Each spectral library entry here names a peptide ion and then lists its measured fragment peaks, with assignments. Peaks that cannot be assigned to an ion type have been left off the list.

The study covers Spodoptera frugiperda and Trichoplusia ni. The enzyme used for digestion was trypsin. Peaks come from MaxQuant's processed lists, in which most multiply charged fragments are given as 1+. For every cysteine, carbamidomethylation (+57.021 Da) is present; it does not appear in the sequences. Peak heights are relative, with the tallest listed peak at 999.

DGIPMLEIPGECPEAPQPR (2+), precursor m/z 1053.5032
201.1057 39 internal-PM-CO
229.1008 86 internal-PM
342.1837 54 internal-IPM
444.1557 15 internal-PGEC
471.2277 180 internal-PMLE
497.2838 37 y4
568.3217 37 y5
584.3115 42 internal-PMLEI
619.2828 20 y11^2+
728.3705 23 a7
756.3654 36 b7
794.4192 43 y7
841.4510 17 a8
869.4534 10 b8
954.4454 64 y8
1140.5123 23 y10
1220.5295 22 y11-NH3
1237.5643 999 y11
1350.6451 145 y12
1479.6888 99 y13
1592.7767 29 y14
1820.8688 56 y16
Probability: 0.99

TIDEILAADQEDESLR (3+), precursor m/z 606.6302
173.1289 244 internal-SL-CO
175.1195 243 y1
187.0710 71 internal-AD
187.1444 892 a2
201.1239 132 internal-SL
215.1396 210 b2
227.0672 42 internal-DE-H2O
244.0931 170 internal-DQ
245.0768 380 internal-DE
258.1102 143 internal-QE
288.2005 50 y2
330.1672 212 b3
358.1623 307 internal-IDE
375.2339 304 y3
441.2000 182 b4-H2O
459.2078 417 b4
471.2447 142 internal-IDEI
486.2691 53 y4-H2O
487.7122 46 y8-NH3^2+
504.2772 370 y4
544.2951 60 a5
554.2829 216 b5-H2O
572.2939 273 b5
619.3054 992 y5
667.3703 78 b6-H2O
685.3793 144 b6
730.3392 49 y6-H2O
738.4018 71 b7-H2O
748.3480 999 y6
756.4147 56 b7
858.4014 141 y7-H2O
859.3808 554 y7-NH3
876.4089 487 y7
974.4133 135 y8-NH3
991.4210 270 y8
1062.4771 351 y9
1133.5118 420 y10
1246.5737 50 y11
Probability: 0.99

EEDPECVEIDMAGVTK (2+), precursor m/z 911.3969
147.1125 70 y1
185.0927 64 internal-DP-CO
199.1075 191 internal-PE-CO
213.0868 171 internal-DP
227.1033 431 internal-PE
230.1494 69 y2-H2O
231.0990 100 a2
241.0821 200 b2-H2O
248.1612 251 y2
342.1294 161 internal-EDP
356.1088 161 b3-H2O
374.1163 63 b3
387.1326 310 internal-PEC
404.2518 245 y4
453.1617 71 b4-H2O
475.2887 206 y5
486.2048 75 internal-PECV
502.1591 86 internal-DPEC
582.2087 89 b5-H2O
606.3311 290 y6
721.3580 348 y7
760.2582 62 b6
834.4389 449 y8
859.3171 80 b7
963.4813 999 y9
1062.5468 551 y10
1222.5831 600 y11
1448.6833 407 y13
Probability: 0.99

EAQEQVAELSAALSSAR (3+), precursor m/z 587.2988
159.0767 34 internal-SA
173.0918 30 a2
175.1187 93 y1
183.1136 36 internal-LS-H2O
201.0872 97 b2
201.1235 31 internal-LS
229.1302 44 y2-NH3
230.1135 37 internal-SAA
258.1087 48 internal-QE
311.1350 142 b3-H2O
329.1444 47 b3
329.1845 31 y7-H2O^2+
333.1876 190 y3
357.1785 41 internal-EQV
386.1697 37 internal-QEQ
401.2026 28 internal-AELS
420.2206 630 y4
440.1815 46 b4-H2O
457.2040 28 internal-AQEQ
533.3056 573 y5
568.2349 122 b5-H2O
604.3417 961 y6
667.3098 182 b6-H2O
668.2964 57 b6-NH3
675.3804 616 y7
685.3111 273 b6
738.3446 76 b7-H2O
744.4064 36 y8-H2O
756.3534 258 b7
762.4102 999 y8
867.3909 37 b8-H2O
868.3668 57 b8-NH3
875.4976 176 y9
885.3947 407 b8
1004.5298 37 y10
1067.4926 50 b10-H2O
1075.5782 54 y11
Probability: 0.99